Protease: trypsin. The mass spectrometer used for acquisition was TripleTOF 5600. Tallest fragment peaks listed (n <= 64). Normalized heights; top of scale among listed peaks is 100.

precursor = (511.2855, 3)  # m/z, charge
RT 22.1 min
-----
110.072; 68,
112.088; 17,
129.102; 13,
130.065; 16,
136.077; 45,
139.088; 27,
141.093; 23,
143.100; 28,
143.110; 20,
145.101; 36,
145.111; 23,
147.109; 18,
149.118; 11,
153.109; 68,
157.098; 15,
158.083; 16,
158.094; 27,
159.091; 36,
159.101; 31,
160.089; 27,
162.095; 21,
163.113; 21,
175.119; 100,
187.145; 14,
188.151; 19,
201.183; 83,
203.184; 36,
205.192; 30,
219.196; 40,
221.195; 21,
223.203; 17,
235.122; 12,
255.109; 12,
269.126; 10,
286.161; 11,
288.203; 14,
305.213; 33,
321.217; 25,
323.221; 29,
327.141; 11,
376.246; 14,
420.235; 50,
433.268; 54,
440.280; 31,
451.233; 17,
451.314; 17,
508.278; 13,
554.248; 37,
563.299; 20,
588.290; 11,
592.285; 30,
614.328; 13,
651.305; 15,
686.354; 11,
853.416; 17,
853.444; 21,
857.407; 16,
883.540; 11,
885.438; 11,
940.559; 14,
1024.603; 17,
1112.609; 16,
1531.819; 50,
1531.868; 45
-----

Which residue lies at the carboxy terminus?
Arginine, R.

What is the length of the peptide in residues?
Number of residues: 7.

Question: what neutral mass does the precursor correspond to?
Using (m/z − 1.00728) × 3, the mass is 1530.835 Da.

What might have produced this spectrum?
[iTRAQ8plex]-DGDK[iTRAQ8plex]FWR
P(correct): 0.90

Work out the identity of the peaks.
  112.088 imm. R-NH3
  158.094 y1-NH3
  159.091 imm. W
  175.119 y1
  305.213 whole tag
  420.235 b1
  592.285 b3
  940.559 y4
  1024.603 b4
  1112.609 y6

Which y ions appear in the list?
y1, y4 and y6.